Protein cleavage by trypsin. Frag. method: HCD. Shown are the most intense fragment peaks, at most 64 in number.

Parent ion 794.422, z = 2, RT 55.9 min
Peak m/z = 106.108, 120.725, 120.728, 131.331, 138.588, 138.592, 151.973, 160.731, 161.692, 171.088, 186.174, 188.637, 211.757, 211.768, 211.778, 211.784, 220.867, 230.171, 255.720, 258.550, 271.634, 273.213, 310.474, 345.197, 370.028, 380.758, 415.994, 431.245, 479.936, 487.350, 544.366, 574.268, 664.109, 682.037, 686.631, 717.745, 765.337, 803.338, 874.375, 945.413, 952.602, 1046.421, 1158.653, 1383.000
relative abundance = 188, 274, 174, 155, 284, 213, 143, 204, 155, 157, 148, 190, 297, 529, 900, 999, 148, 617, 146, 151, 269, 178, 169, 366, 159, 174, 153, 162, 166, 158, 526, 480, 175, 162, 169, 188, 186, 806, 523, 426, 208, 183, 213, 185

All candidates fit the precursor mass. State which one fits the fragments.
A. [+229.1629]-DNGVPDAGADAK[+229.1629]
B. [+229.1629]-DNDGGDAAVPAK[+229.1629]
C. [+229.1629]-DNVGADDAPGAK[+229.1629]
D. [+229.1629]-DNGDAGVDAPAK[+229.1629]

Select B ([+229.1629]-DNDGGDAAVPAK[+229.1629]).

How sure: very high
Interpreted peaks:
- y(3), 544.366
- b(1), 345.197
- b(3), 574.268
- b(6), 803.338
- b(7), 874.375
- b(8), 945.413
- a(2), 431.245
- intact tag, 230.171